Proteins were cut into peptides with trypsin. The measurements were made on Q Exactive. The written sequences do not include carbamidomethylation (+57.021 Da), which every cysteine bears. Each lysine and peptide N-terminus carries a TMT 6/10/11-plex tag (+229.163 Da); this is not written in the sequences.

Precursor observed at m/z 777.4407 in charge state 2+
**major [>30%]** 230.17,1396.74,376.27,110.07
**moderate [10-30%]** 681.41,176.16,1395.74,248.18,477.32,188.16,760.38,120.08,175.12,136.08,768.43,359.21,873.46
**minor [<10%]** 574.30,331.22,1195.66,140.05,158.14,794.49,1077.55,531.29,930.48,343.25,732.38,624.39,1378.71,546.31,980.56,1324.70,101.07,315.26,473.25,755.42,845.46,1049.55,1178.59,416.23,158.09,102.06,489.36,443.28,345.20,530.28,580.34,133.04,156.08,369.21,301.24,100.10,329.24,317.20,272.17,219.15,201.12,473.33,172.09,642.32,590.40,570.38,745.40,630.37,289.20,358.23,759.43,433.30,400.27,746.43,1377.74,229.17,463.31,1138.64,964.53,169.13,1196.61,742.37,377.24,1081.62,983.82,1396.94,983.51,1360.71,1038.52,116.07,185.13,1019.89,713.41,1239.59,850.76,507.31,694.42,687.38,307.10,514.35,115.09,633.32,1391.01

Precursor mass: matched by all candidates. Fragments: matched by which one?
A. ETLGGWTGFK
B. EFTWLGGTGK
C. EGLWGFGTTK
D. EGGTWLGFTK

EGGTWLGFTK (D). Count the b and y ions that match: 8 for A, 5 for B, 8 for C and 18 for D.

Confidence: very high, 99%
Ions assigned: immonium E (102.06), immonium F (120.08), intact tag (230.17), a1 (331.22), b1 (359.21), y1 (376.27), b2 (416.23), b3 (473.25), y2 (477.32), a4 (546.31), b4 (574.30), y3 (624.39), y4 (681.41), a5 (732.38), b5-H2O (742.37), b5 (760.38), prec-H2O++ (768.43), y5 (794.49), b6 (873.46), b7 (930.48), y6 (980.56), b8 (1077.55), y7 (1081.62), y8 (1138.64), b9 (1178.59), y9 (1195.66)